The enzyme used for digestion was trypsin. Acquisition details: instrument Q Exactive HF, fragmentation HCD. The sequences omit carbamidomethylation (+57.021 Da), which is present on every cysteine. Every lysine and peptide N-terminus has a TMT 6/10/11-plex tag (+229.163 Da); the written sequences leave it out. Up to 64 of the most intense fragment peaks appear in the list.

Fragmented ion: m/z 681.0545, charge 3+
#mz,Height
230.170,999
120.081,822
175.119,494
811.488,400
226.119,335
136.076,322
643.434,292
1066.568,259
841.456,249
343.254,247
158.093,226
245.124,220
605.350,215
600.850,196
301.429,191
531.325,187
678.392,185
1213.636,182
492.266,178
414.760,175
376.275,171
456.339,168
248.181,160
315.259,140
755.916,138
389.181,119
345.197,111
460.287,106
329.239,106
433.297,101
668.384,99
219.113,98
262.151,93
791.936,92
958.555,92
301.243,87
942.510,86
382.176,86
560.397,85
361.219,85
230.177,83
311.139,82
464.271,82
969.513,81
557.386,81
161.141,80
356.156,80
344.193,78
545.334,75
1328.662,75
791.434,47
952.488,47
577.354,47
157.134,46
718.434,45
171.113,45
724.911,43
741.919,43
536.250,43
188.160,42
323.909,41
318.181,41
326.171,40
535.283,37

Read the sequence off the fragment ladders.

The precursor at m/z 681.0545, charge 3+, has a neutral mass of 2040.142 Da.

The y ladder begins at 19.018 (water plus a proton) and is read from the C-terminus:
y1 175.119: +156.101 = R
y2 262.151: +87.032 = S
y3 361.219: +99.068 = V
y4 460.287: +99.068 = V
y5 531.325: +71.038 = A
y6 678.392: +147.067 = F
y7 841.456: +163.064 = Y
y8 969.513: +128.057 = Q
y9 1066.568: +97.055 = P
y10 1213.636: +147.068 = F
y11 1328.662: +115.026 = D
The gap from the last y ion to the whole peptide (MH+) is 712.49, which corresponds to a gap of unknown composition

b series (read from the N-terminus; start 1.007, a proton):
b1 343.254: +342.247 = L/I with the terminal +229.16
b2 456.339: +113.085 = L/I
b3 557.386: +101.047 = T

b 557.386 plus y 1328.662 differs from the neutral mass plus two protons by 156.11 = R

Answer: the peptide is IITRDFPQYFAVVSR, with calculated mass 2040.136 Da. The masses do not tell L from I, so that choice is not read from the ladders.

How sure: 0.99
Annotated peaks: 120.08 = immonium F, 136.08 = immonium Y, 158.09 = y1-NH3, 171.11 = int AV, 175.12 = y1, 219.11 = int FA, 226.12 = int PQ, 230.17 = whole tag, 245.12 = y2-NH3, 262.15 = y2, 311.14 = int YF, 315.26 = a1, 318.18 = int FAV, 343.25 = b1, 344.19 = y3-NH3, 361.22 = y3, 382.18 = int YFA, 389.18 = int PQY, 414.76 = b5^2+, 456.34 = b2, 460.29 = y4, 531.33 = y5, 536.25 = int FPQY, 557.39 = b3, 600.85 = b8^2+, 678.39 = y6, 755.92 = b10^2+, 791.43 = b11^2+, 811.49 = b5-NH3, 841.46 = y7, 952.49 = y8-NH3, 958.56 = b6-NH3, 969.51 = y8, 1066.57 = y9, 1213.64 = y10, 1328.66 = y11